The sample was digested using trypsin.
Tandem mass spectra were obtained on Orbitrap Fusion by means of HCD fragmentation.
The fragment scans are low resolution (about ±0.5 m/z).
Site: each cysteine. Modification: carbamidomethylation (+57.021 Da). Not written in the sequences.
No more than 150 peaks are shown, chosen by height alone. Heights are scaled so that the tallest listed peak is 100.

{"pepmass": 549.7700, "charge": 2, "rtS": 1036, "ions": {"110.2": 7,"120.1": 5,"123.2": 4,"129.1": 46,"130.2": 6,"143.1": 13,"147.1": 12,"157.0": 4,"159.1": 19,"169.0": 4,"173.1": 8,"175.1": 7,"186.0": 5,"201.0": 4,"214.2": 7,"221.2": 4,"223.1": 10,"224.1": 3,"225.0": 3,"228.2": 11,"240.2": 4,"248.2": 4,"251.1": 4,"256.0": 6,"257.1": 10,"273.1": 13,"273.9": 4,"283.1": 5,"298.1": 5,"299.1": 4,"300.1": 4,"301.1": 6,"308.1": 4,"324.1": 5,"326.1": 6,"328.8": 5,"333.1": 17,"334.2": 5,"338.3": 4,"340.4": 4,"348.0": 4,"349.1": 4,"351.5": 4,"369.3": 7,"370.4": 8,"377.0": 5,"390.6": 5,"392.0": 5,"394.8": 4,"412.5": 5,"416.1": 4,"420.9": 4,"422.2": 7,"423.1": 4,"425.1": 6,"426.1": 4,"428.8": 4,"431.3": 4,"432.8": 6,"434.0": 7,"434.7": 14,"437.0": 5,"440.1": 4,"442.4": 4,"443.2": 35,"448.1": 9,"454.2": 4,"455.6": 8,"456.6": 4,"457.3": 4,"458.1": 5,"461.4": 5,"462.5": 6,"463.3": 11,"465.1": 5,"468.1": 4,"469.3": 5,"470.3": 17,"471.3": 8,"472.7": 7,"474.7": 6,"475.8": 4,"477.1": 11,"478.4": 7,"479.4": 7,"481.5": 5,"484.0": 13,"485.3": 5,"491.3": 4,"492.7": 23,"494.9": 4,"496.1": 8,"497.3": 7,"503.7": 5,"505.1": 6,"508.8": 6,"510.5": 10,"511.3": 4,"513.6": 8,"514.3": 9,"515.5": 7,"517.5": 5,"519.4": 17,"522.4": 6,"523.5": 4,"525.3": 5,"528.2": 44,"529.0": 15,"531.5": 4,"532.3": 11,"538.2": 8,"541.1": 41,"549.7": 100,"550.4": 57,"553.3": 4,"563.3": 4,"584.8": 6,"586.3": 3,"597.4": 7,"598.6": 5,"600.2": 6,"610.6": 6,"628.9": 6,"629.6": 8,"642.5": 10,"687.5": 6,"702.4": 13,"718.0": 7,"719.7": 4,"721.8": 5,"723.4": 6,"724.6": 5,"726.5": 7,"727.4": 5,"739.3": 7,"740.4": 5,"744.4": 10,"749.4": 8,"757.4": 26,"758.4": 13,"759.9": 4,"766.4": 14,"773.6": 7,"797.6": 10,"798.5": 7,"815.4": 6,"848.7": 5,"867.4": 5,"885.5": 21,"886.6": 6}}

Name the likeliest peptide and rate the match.
1. [Carbamyl]-AVKDGDHWK: 0.85
2. something unlisted: 0.15

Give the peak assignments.
- 147.1: y_1
- 333.1: y_2
- 470.3: y_3
- 757.4: y_6
- 885.5: y_7
- 443.2: y_7++
- 492.7: y_8++
- 214.2: b_2
- 514.3: b_5
- 766.4: b_7
- 129.1: y_1-H2O
- 541.1: prec-H2O++
- 159.1: imm(W)
- 758.4: y_6 13C
- 886.6: y_7 13C